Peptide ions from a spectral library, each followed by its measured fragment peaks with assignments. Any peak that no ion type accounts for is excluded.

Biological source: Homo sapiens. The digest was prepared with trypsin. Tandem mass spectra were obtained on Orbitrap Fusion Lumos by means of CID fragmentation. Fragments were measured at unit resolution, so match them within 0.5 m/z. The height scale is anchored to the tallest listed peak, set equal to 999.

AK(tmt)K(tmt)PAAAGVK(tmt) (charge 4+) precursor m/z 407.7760
342.6 102 b6^3
366.4 701 b7^3
376.3 435 y1
377.3 75 y1+i
385.4 407 b8^3
418.4 999 b9^3
421.9 29 y7^2
429.4 22 b2
475.3 92 y2
476.3 22 y2+i
513.3 89 b6^2
532.3 174 y3
533.3 49 y3+i
549.0 222 b7^2
577.3 104 b8^2
603.4 24 y4
Confidence: 99%

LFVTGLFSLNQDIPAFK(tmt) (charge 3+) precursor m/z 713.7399
261.1 23 b2
346.3 999 y4^2
376.2 115 y1
443.3 27 b4-H2O
461.3 26 b4
523.3 269 y2
581.5 53 y8^2
594.4 127 y3
595.2 24 y3+i
613.4 23 b6-H2O
631.4 123 b6
632.4 25 b6+i
668.5 41 b12^2
681.4 110 y10^2
691.4 974 y4
692.4 171 y4+i
725.0 244 b13^2
755.0 82 y11^2
760.4 30 b7-H2O
773.4 42 b14^2
778.6 142 b7
779.5 32 b7+i
865.5 22 b8
882.6 93 b16^2
890.7 42 y14^2
960.5 32 b9-H2O
978.6 49 b9
1335.8 165 b12
1336.7 42 b12+i
1430.8 36 b13-H2O
1448.8 383 b13
1449.8 168 b13+i
Confidence: 99%

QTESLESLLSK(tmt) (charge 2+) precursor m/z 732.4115
376.2 492 y1
463.3 999 y2
464.3 76 y2+i
541.2 64 b5-H2O
558.3 26 y3-H2O
559.2 28 b5
576.4 694 y3
577.4 100 y3+i
670.2 57 b6-H2O
671.3 104 b6-NH3
672.3 28 b6-NH3+i
688.2 90 b6
689.4 154 y4
723.5 711 parent-H2O^2
757.2 29 b7-H2O
758.3 45 b7-NH3
775.4 52 b7
776.5 311 y5
777.5 47 y5+i
870.5 133 b8-H2O
888.4 165 b8
889.5 34 b8+i
905.5 235 y6
906.6 62 y6+i
983.5 174 b9-H2O
984.5 186 b9-NH3
985.5 35 b9-NH3+i
1001.5 260 b9
1002.5 62 b9+i
1018.6 34 y7
1070.5 126 b10-H2O
1088.5 228 b10
1089.5 47 b10+i
1105.6 67 y8
1234.7 35 y9
Confidence: 99%

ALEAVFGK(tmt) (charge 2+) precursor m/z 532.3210
185.1 26 b2
314.1 38 b3
376.2 242 y1
377.2 20 y1+i
385.2 132 b4
386.2 23 b4+i
433.3 738 y2
434.3 75 y2+i
456.2 98 a5
466.2 24 b5-H2O
484.3 688 b5
485.2 81 b5+i
523.4 147 parent-H2O^2
580.3 999 y3
581.3 171 y3+i
603.3 30 a6
631.3 460 b6
632.3 163 b6+i
670.4 31 b7-H2O
679.4 124 y4
680.3 34 y4+i
688.3 137 b7
689.3 28 b7+i
750.4 41 y5
751.5 17 y5+i
Confidence: 99%